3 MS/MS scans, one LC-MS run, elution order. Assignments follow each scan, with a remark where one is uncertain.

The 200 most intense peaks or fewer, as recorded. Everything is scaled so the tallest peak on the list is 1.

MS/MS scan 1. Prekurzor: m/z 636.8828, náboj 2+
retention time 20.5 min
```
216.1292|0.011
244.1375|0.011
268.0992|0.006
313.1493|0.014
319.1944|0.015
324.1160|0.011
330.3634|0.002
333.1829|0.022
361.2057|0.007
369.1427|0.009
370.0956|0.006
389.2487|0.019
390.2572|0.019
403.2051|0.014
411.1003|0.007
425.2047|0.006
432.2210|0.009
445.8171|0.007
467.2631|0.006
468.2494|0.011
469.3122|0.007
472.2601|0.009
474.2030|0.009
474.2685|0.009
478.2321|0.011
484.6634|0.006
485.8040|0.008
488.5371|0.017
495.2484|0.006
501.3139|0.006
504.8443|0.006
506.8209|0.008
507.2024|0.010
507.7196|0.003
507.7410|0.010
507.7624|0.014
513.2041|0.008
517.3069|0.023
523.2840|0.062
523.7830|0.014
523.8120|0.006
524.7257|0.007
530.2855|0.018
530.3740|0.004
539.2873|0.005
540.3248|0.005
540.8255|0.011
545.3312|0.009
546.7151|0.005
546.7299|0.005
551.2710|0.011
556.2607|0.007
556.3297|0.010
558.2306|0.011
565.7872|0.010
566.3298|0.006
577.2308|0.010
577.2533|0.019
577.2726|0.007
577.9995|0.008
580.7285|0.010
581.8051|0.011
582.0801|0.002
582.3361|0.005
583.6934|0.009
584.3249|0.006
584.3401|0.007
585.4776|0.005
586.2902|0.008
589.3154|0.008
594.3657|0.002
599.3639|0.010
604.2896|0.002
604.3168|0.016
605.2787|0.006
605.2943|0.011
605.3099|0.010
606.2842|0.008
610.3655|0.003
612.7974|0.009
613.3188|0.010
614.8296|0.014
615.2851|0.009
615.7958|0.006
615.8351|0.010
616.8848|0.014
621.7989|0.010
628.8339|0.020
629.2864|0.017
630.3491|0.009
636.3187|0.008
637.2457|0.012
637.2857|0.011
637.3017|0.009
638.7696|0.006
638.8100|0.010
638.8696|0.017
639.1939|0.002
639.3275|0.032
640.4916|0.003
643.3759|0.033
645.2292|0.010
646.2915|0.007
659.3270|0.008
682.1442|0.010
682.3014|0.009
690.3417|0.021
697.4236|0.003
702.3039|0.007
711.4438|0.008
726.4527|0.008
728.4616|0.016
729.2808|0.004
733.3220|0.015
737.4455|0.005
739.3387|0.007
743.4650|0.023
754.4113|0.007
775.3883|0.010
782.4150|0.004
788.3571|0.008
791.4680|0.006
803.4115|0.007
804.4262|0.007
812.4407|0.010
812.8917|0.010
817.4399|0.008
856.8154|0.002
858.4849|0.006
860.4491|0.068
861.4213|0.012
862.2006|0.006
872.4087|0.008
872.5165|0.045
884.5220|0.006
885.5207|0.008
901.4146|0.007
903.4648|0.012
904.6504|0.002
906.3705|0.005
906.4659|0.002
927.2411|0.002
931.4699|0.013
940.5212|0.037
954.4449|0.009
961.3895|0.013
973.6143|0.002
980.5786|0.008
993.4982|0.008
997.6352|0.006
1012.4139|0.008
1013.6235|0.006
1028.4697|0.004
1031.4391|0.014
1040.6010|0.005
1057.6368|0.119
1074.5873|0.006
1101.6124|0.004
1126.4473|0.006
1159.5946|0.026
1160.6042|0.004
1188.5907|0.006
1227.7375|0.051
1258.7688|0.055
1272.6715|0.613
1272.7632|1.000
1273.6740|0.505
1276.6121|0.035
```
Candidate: SKK(cam)ELLQLTR
Conf.: 40%
Explained peaks:
| m/z | ion |
|---|---|
| 216.1292 | b2 |
| 389.2487 | y3 |
| 517.3069 | y4 |
| 530.2855 | b4 |
| 540.8255 | b9-H2O++ |
| 643.3759 | b5 |
| 726.4527 | y6-NH3 |
| 743.4650 | y6 |
| 872.5165 | y7 |
| 884.5220 | b7 |
| 980.5786 | b8-NH3 |
| 1040.6010 | y8-NH3 |
| 1057.6368 | y8 |
| 1272.7632 | precursor |

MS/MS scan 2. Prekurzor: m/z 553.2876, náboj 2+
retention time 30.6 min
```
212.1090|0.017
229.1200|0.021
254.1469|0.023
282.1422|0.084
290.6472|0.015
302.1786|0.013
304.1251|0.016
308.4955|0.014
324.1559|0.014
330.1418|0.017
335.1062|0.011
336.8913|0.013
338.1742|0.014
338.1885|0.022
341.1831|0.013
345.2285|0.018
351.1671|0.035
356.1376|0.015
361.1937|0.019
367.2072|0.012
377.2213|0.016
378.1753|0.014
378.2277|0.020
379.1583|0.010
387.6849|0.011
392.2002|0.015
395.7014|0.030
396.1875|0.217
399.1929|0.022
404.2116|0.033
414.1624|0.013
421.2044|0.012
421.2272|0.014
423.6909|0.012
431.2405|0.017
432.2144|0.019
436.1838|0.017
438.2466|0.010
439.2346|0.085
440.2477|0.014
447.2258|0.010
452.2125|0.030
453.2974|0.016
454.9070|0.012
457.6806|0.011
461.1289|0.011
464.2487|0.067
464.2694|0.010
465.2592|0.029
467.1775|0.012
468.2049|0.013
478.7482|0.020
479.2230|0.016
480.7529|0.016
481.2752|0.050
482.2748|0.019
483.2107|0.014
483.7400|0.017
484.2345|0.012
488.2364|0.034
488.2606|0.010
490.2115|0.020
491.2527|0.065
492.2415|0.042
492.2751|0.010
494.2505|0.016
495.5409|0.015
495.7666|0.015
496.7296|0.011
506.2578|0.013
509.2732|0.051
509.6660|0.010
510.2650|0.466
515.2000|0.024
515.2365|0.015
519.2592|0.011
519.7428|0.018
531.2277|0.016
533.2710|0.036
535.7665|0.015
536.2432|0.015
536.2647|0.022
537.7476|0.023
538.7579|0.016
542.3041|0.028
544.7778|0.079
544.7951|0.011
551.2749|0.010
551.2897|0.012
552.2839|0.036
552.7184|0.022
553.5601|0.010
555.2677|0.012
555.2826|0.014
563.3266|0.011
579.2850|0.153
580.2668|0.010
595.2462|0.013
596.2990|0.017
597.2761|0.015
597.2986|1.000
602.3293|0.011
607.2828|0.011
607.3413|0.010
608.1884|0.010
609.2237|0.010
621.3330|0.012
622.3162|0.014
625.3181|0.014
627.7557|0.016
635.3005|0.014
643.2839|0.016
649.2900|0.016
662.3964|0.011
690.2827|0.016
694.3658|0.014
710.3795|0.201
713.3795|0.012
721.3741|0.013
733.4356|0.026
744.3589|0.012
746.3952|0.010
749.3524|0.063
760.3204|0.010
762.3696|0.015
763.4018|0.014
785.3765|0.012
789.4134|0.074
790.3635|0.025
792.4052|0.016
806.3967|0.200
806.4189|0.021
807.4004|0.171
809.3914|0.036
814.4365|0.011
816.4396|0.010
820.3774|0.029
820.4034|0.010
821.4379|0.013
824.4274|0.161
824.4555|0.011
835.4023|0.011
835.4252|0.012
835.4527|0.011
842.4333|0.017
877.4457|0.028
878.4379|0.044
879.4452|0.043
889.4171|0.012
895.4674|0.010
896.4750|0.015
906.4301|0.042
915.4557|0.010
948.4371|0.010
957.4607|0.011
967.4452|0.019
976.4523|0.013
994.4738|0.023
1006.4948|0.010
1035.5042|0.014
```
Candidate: N(-nh3)LANLSATYR
Conf.: 70%
Explained peaks:
| m/z | ion |
|---|---|
| 254.1469 | a3 |
| 282.1422 | b3 |
| 338.1885 | y2 |
| 378.1753 | b4-H2O |
| 379.1583 | b4-NH3 |
| 396.1875 | b4 |
| 421.2272 | y3-H2O |
| 439.2346 | y3 |
| 481.2752 | a5 |
| 482.2748 | a5 M+1 |
| 491.2527 | b5-H2O |
| 492.2415 | b5-NH3 |
| 495.7666 | y9-H2O++ |
| 509.2732 | b5 |
| 510.2650 | y4 |
| 544.7778 | precursor-NH3++ |
| 579.2850 | b6-NH3 |
| 580.2668 | y5-NH3 |
| 596.2990 | b6 |
| 597.2986 | y5 |
| 710.3795 | y6 |
| 806.4189 | y7-H2O |
| 824.4274 | y7 |
| 877.4457 | y8-H2O |
| 878.4379 | y8-NH3 |
| 879.4452 | y8-NH3 M+1 |
| 895.4674 | y8 |

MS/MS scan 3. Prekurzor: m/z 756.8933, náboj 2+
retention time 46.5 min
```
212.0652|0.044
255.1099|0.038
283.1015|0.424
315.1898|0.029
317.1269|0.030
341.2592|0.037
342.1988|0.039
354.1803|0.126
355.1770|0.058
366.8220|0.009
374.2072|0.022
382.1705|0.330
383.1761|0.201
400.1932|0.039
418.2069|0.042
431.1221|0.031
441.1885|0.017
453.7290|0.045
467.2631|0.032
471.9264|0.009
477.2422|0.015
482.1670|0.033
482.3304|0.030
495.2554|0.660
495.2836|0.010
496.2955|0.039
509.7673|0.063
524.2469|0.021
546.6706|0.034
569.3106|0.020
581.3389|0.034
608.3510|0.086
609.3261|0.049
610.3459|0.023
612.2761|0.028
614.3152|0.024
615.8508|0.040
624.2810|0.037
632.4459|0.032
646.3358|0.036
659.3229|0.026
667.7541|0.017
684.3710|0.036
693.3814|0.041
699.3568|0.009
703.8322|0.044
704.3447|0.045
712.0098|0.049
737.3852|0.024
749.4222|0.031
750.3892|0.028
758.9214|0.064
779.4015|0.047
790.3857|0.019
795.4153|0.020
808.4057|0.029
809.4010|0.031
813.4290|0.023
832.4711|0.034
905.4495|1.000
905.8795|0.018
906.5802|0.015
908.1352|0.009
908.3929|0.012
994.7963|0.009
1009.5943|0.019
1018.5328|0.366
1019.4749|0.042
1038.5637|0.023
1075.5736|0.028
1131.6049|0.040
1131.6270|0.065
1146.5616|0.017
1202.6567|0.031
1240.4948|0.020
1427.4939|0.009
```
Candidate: GN(-nh3)GAVLLPYNIENR
Conf.: 70%
Explained peaks:
| m/z | ion |
|---|---|
| 212.0652 | b3 |
| 255.1099 | a4 |
| 283.1015 | b4 |
| 374.2072 | internal LPY |
| 382.1705 | b5 |
| 400.1932 | y3-H2O |
| 418.2069 | y3 |
| 467.2631 | a6 |
| 477.2422 | b6-H2O |
| 495.2554 | b6 |
| 509.7673 | y8++ |
| 608.3510 | b7 |
| 615.8508 | y10++ |
| 790.3857 | y6-H2O |
| 808.4057 | y6 |
| 905.4495 | y7 |
| 1018.5328 | y8 |
| 1131.6049 | y9 |

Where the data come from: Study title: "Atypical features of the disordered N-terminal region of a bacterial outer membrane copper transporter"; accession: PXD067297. The analysed material came from Caulobacter vibrioides NA1000. Sample details: strain: NA1000; medium: PYE. Protease: trypsin. Spectra were acquired on timsTOF Pro.